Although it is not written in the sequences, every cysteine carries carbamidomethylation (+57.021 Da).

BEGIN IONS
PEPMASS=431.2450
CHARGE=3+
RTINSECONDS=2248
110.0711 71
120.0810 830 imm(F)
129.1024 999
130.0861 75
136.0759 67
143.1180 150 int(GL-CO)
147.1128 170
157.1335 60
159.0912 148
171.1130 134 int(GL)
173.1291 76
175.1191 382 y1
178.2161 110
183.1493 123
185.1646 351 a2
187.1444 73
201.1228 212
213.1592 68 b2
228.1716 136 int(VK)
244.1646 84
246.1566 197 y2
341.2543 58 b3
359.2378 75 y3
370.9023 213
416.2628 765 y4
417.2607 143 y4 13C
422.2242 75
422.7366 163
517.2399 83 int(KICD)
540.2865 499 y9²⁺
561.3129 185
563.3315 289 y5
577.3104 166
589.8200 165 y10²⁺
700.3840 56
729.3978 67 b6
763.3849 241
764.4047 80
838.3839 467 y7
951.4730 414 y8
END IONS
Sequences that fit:
#1 IVKICDFGLAR | 0.50
#2 LVKICDFGLAR | 0.50
I/L variants: identical fragment masses.
Neutral mass: 1290.713 Da

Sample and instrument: Recorded for this sample: run type: standard; material: synthetic tryptic peptide pool. Fragment spectra were generated by HCD and measured on Orbitrap Fusion ETD. These are synthetic peptides, not a digest.